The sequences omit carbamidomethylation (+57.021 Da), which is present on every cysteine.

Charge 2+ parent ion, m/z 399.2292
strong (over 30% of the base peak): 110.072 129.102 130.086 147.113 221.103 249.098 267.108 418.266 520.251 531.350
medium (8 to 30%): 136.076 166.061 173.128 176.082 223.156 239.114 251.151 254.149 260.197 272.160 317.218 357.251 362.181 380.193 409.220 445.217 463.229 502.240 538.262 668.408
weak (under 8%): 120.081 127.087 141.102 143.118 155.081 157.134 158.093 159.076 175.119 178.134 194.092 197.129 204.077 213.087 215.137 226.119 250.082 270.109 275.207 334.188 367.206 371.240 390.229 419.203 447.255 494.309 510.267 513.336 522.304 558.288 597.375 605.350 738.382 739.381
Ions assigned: y1 +K (147.113), y2 +L (260.197), y3 +G (317.218), y4 +T (418.266), y5 +I (531.350), y6 +H (668.408), b2 +EH (267.108), b3 +I (380.193), b5 +TG (538.262), y1-H2O (129.102), y1-NH3 (130.086), y5-H2O (513.336), b2-H2O (249.098), b3-H2O (362.181), b4-H2O (463.229), b5-H2O (520.251), a2 (239.114), a5 (510.267), p-H2O++ (390.229), internal-TG (159.076), internal-IT-H2O (197.129), internal-IT (215.137), internal-HI-CO (223.156), internal-HI (251.151), internal-ITG-H2O (254.149), internal-ITG (272.160), internal-HITG (409.220), immonium H (110.072)
Peptide candidates:
1. EHITGLK (0.99)
Error: -0.6 ppm
Matched intensity: 72%
Cleavages seen: 6 of 6
Protein: Sodium/potassium-transporting ATPase subunit beta-2 (410905, A0A7M7H2X0)
Location: 222-228
Protein's organism: Apis mellifera
Precursor neutral mass: 796.444 Da
Order not fixed by the main ion series: none

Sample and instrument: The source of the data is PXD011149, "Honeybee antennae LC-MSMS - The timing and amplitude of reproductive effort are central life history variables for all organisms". Material from Apis mellifera was analysed. The study asks why honey bees selected for royal jelly production raise far more queens, focusing on sensory differences in nurse bees. Antennal proteomes of nurse bees from unselected Italian bees and royal jelly bees (3 colonies each) were compared by label-free quantification. The peptides result from digestion with trypsin. Acquisition was done on Q Exactive.